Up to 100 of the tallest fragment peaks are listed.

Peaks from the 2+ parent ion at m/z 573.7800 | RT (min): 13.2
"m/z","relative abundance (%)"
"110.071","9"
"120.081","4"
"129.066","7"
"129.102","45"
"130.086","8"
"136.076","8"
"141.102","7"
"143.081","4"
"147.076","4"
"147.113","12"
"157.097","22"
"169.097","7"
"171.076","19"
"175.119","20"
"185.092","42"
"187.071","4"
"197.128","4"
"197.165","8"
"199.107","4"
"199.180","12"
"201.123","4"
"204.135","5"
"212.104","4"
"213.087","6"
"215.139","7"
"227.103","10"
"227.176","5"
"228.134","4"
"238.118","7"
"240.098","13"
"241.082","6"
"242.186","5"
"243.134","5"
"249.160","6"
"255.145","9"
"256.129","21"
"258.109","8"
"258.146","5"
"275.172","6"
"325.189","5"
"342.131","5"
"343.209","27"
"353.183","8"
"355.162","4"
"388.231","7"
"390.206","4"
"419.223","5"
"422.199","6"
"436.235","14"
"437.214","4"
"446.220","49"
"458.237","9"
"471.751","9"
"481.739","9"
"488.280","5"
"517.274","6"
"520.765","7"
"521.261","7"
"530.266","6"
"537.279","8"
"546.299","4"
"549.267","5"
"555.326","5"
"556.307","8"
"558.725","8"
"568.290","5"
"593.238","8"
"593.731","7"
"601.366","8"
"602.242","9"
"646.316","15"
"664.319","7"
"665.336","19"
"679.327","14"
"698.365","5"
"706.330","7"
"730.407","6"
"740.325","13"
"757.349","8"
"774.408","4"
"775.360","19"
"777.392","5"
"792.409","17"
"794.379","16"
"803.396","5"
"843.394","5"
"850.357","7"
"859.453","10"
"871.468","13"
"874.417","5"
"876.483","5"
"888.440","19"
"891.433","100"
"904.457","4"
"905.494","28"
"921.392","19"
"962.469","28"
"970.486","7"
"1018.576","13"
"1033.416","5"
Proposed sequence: SPAPEQFQSR (99%)
Mods: none | Intensity explained: 38% | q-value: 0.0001 | Protein: SH3 domain-binding protein 4 (SH3BP4, Q9P0V3) | Neutral mass: 1145.545 Da | Residues the ladder does not order: Q8-S9
Fragment assignments: [(120.081, "imm(F)"), (157.097, "a2"), (175.119, "y1"), (185.092, "b2"), (228.134, "a3"), (238.118, "b3-H2O"), (256.129, "b3"), (325.189, "a4"), (353.183, "b4"), (355.162, "internal PEQ"), (390.206, "y3"), (437.214, "y7-H2O++"), (446.220, "y7++"), (481.739, "y8++"), (521.261, "y9-H2O++"), (530.266, "y9++"), (537.279, "y4"), (665.336, "y5"), (740.325, "b7-NH3"), (757.349, "b7"), (794.379, "y6"), (891.433, "y7"), (962.469, "y8")]

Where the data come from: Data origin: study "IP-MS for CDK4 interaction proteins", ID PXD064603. The biological source of the sample is Homo sapiens. Sample details: strain: HEK-293T; material: cells; genotype: Flag empty vector; treatment: anti-Flag immunoprecipitation; time: 48 h after transfection; extract: Flag M2-agarose pull-down, SDS-PAGE. Digestion protease: trypsin. Fragmentation was carried out by HCD, with Orbitrap Fusion Lumos as the instrument.